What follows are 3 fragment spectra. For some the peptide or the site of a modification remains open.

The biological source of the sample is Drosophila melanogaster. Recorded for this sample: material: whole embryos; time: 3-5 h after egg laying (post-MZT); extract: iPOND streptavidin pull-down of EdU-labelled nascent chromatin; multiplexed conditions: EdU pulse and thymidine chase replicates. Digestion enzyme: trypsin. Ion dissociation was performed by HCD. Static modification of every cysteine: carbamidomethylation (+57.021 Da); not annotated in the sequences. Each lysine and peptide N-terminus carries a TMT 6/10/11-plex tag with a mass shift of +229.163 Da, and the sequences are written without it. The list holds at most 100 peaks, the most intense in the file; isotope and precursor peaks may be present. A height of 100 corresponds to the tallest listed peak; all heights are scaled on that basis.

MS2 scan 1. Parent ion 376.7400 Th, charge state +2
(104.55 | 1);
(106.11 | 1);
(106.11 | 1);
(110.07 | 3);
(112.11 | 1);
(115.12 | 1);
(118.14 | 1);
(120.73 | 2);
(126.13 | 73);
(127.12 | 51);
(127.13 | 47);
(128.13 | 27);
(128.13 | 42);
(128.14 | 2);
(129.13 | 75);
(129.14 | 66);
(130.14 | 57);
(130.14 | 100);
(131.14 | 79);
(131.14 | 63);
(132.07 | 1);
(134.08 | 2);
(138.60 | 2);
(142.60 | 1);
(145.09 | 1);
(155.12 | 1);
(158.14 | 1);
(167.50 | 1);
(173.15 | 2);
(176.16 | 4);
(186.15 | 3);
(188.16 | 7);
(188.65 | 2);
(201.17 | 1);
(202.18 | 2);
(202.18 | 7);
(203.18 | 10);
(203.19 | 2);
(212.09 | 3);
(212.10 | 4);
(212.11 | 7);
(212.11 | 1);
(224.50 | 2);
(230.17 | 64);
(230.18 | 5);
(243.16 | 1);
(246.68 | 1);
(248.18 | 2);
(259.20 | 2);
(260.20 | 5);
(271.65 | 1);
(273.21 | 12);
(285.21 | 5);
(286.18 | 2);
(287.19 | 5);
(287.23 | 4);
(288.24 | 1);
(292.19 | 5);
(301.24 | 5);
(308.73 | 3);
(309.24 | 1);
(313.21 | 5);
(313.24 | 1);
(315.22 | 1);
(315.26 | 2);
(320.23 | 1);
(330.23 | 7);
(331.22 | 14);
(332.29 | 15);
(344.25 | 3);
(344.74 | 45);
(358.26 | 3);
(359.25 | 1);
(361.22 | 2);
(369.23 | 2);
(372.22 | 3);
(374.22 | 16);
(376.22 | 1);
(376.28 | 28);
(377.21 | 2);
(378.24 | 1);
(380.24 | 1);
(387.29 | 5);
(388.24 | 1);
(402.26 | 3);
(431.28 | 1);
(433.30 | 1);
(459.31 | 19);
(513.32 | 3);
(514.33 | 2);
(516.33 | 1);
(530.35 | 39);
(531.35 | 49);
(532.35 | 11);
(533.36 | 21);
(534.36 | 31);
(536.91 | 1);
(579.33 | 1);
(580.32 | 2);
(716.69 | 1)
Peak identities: nothing assigned
Match: not identified

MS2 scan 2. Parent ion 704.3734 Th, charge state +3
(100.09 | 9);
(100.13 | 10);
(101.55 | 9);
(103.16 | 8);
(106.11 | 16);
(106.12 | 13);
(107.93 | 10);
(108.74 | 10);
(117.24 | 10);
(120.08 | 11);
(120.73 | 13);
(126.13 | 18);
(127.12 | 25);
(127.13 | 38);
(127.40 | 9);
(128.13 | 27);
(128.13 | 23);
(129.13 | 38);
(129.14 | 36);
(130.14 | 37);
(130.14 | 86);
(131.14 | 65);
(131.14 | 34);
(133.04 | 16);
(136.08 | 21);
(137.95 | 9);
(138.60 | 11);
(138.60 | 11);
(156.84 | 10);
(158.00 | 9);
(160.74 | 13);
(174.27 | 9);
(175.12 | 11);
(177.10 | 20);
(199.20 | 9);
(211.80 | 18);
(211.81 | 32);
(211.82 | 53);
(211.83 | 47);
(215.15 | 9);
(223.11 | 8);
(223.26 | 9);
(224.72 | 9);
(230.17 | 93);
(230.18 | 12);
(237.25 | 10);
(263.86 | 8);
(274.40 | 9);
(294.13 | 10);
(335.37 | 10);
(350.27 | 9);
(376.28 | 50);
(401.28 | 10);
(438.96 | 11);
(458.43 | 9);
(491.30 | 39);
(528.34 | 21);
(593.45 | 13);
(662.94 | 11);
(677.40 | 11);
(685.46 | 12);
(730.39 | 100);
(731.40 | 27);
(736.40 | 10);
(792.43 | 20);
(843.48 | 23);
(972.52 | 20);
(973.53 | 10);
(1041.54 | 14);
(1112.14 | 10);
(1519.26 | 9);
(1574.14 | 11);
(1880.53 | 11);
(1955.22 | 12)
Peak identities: nothing assigned
Match: no reliable match

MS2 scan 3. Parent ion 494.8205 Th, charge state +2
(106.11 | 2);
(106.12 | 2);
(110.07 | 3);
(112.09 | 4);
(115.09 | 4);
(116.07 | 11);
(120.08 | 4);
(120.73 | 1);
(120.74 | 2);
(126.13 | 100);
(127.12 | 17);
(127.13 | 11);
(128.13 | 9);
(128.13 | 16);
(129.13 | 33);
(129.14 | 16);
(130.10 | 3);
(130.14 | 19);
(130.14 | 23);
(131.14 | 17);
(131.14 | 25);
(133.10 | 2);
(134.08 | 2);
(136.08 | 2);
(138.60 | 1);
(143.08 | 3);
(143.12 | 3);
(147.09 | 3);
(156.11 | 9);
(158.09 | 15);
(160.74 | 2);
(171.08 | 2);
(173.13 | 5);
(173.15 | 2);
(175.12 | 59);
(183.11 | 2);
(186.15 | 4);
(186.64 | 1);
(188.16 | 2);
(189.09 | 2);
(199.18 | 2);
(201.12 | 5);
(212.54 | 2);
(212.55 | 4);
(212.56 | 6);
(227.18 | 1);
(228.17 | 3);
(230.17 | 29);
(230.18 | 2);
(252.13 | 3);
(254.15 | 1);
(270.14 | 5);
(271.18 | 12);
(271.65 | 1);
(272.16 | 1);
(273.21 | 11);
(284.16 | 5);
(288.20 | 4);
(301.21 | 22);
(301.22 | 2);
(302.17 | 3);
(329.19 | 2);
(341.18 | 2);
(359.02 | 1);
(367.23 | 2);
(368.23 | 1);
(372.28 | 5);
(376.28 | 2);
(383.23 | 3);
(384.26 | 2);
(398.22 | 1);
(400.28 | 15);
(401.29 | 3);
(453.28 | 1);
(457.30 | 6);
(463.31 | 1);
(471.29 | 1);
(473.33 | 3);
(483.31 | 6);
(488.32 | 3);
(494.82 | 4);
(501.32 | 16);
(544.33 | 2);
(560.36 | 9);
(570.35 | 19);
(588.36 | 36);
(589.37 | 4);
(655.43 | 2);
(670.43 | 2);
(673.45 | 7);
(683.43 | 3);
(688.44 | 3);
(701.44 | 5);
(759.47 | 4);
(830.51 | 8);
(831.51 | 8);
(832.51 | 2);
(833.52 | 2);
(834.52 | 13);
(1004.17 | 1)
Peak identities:
y1 +R: 175.12
y2 +I: 288.20
y3 +L: 401.29
y4 +S: 488.32
y6 +IS: 688.44
b1 +A: 301.21
b3 +IS: 501.32
b4 +S: 588.36
b5 +L: 701.44
y1-NH3: 158.09
y2-NH3: 271.18
y3-NH3: 384.26
y4-NH3: 471.29
y6-H2O: 670.43
b3-H2O: 483.31
b4-H2O: 570.35
b5-H2O: 683.43
a1: 273.21
a3: 473.33
a4: 560.36
a5: 673.45
p++: 494.82
IS-CO internal: 173.13
IS-H2O internal: 183.11
LI-CO internal: 199.18
IS internal: 201.12
LI internal: 227.18
immonium R-NH3: 112.09
intact tag: 230.17
tag reporter: 126.13
tag reporter: 127.12
tag reporter: 127.13
tag reporter: 128.13
tag reporter: 128.13
tag reporter: 129.13
tag reporter: 129.14
tag reporter: 130.14
tag reporter: 130.14
tag reporter: 131.14
tag reporter: 131.14
Match: AISSLIR
Chance of being right: 0.65
Runners-up: AISSLLR [0.05]
Leucine and isoleucine cannot be told apart here.